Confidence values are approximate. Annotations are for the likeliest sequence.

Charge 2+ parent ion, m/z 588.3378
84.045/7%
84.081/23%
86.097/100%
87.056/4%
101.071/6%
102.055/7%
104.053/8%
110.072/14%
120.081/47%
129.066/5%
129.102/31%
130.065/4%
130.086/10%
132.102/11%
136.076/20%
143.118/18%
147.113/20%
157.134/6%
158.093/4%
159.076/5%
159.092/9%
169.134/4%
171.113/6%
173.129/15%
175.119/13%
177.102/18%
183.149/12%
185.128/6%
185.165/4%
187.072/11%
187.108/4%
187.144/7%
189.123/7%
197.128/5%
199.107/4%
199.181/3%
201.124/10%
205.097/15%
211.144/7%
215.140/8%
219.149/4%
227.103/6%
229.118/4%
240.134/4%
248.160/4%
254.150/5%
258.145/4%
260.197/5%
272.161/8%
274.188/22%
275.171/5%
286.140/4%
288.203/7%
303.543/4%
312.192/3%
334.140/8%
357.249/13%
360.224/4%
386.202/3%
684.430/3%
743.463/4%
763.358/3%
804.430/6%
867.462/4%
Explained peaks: 147.113 is y1 +K, 275.171 is y3 +GA, 743.463 is y7, 187.072 is b2 +GE, 334.140 is b3 +F, 129.102 is y1-H2O, 130.086 is y1-NH3, 201.124 is y2-NH3, 258.145 is y3-NH3, 386.202 is y4-H2O, 159.076 is a2, 84.045 is immonium E-H2O, 84.081 is immonium K-NH3, 86.097 is immonium L/I, 102.055 is immonium E, 120.081 is immonium F
Sequence: GEFVILIEGAK [secure]
Chemical formula: C55H90N12O16
Theoretical neutral mass: 1174.6598 Da
Bonds covered: 5 of 10
Neutral mass: 1174.661 Da
Order taken from the database: G1-E2, I5-E8, G9-A10

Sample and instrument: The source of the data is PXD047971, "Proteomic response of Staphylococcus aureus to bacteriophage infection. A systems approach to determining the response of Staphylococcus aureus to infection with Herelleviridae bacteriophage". The biological source of the sample is Staphylococcus aureus. The sample: strain: SA191REV (sequence type 239); material: cells; medium: LB. enzyme=trypsin. The measurements were made on Q Exactive HF.